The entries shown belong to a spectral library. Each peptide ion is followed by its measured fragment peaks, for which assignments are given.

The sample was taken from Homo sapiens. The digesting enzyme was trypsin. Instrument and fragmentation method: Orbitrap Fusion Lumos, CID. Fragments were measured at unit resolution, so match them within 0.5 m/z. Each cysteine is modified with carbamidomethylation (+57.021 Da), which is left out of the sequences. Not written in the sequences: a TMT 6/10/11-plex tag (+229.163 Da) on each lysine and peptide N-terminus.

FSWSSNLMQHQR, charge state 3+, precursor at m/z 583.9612
220.7=60 [y3++]
275.9=77
303.2=266 [y2]
310.7=58
350.3=126 [y5++]
369.3=76 [b4++]
376.3=77
377.3=47
394.8=67
406.7=168 [y6++]
440.3=509 [y3]
441.3=44 [y3 M+1]
446.6=45
451.8=95
460.8=91 [b6-H2O++]
464.0=222 [y7++]
469.6=41
507.3=164 [y8++]
508.5=70
517.7=163
526.4=408 [b7++]
545.4=71
550.5=89
551.3=114
557.3=166
562.5=94
563.7=43
566.4=113
568.4=881 [y4]
569.4=98 [y4 M+1]
572.3=657
574.9=104
578.2=490 [precursor-H2O+++]
608.3=92
650.4=204 [b3]
682.4=89 [y5-NH3]
687.6=79 [y11++]
699.4=999 [y5]
700.4=94 [y5 M+1]
702.5=51
709.4=111 [a4]
710.4=105
715.6=69 [b10-H2O++]
719.5=89 [b4-H2O]
724.5=250 [b10++]
732.8=41
737.4=235 [b4]
774.4=46
788.4=226 [b11++]
789.1=61
796.7=73
797.6=54
806.5=143 [b5-H2O]
812.5=208 [y6]
824.5=239 [b5]
841.5=47
920.5=41 [b6-H2O]
926.5=93 [y7]
938.5=647 [b6]
939.5=148 [b6 M+1]
1013.6=48 [y8]
1051.6=250 [b7]
1182.7=88 [b8]
1310.8=97 [b9]
P(correct): 0.99

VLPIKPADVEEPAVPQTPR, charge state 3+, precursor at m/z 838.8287
329.2=144 [b1]
442.4=236 [b2]
491.3=58
505.5=212 [b5++]
516.2=53
568.5=56
581.3=46 [y5-NH3]
589.5=54 [b7++]
598.4=277 [y5]
644.4=91
647.0=999 [b8++]
682.6=53
696.5=143 [b9++]
722.2=48
746.6=50
757.4=46
761.0=229 [b10++]
811.6=130
816.0=82
817.4=62
818.4=61
821.2=72
824.3=131
825.7=185 [b11++]
828.4=51
830.3=63
851.7=96
865.5=365 [y8]
866.5=62 [y8 M+1]
882.8=74
909.5=127 [b13++]
931.7=98
932.4=69
945.3=57
953.7=85
959.3=334 [b14++]
964.6=58
968.1=155
976.4=253
977.4=115
994.6=116 [y9]
1000.3=72
1009.7=54 [b5]
1015.0=48
1037.3=505 [y17++]
1038.1=64
1042.9=44
1049.4=476
1060.4=61
1093.8=245 [y18++]
1123.6=97 [y10]
1134.6=49
1139.2=151
1143.3=56
1169.9=59
1178.9=283
1179.9=137
1180.8=125
1187.6=73
1222.7=480 [y11]
1223.7=93 [y11 M+1]
1337.6=54 [y12]
1502.9=62 [b10-H2O]
1505.8=214 [y14]
P(correct): 0.99

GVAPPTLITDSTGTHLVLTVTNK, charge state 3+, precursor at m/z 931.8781
376.4=243 [y1]
457.3=215 [b3]
591.4=431 [y3]
688.5=216
690.5=305 [y4]
701.9=183
731.4=202
732.3=232
746.2=189
761.4=202
780.9=299
789.6=272
791.6=792 [y5]
800.5=283 [y13++]
825.4=470
830.6=409 [b15-H2O++ or y22-H2O+++]
839.6=756 [b15++]
855.9=199
860.8=260
865.8=270
866.9=209
882.1=336
885.7=257
886.7=243
887.5=187
893.8=237
894.5=269
896.0=740 [b16++]
896.7=287
900.4=495
901.4=323
904.6=999 [y6]
905.5=465 [y6 M+1]
910.6=276
911.5=237
914.1=346
916.1=499
917.1=235
919.7=237
920.7=202
945.5=602 [b17++]
986.7=353 [y7-NH3]
1002.2=691 [b18++]
1003.7=970 [y7]
1009.6=185
1043.7=357 [b19-H2O++]
1088.8=188
1093.4=340 [b20-H2O++]
1100.6=264
1116.7=452 [y8]
1129.7=223
1130.8=241
1131.8=327
1138.0=196
1169.5=425 [y20++]
1182.2=205
1194.8=484 [b10]
1209.8=317 [b22++]
1232.7=185
1254.0=188
1263.7=220
1318.5=226
1320.1=263
1540.9=217 [b14]
P(correct): 0.99

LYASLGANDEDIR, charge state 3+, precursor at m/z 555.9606
175.2=58 [y1]
288.2=181 [y2]
323.8=51
368.3=37
376.3=35
380.3=363
381.3=172
389.4=164 [b5++]
403.3=112 [y3]
408.6=73
416.8=149 [y7++]
417.9=999 [b6++]
419.3=67
436.7=254
444.4=50 [b7-H2O++]
445.3=354 [y8++]
453.4=612 [b7++]
473.4=39
475.8=68
493.3=52
501.9=332 [y9++]
506.3=40 [b2]
510.3=74 [b8++]
520.3=106
532.4=356 [y4]
534.6=43
538.3=88
539.3=67
544.3=430
545.2=67
546.7=76
547.5=60
568.0=98 [b9++]
574.4=35
577.4=110 [b3]
602.3=36
623.8=59
629.4=39 [y5-H2O]
632.4=57 [b10++]
646.4=350 [b4-H2O]
647.4=360 [y5]
648.3=41 [y5 M+1]
664.4=405 [b4]
680.7=87
681.5=100
689.9=100 [b11++]
738.1=86
744.4=218 [y6-NH3]
746.5=141 [b12++]
747.1=37
761.4=601 [y6]
762.4=67 [y6 M+1]
777.5=501 [b5]
778.5=56 [b5 M+1]
815.4=97
832.5=169 [y7]
833.6=40 [y7 M+1]
834.6=325 [b6]
835.6=37 [b6 M+1]
872.4=207 [y8-NH3]
873.4=36 [y8-NH3 M+1]
889.5=367 [y8]
890.4=63 [y8 M+1]
905.6=131 [b7]
P(correct): 0.99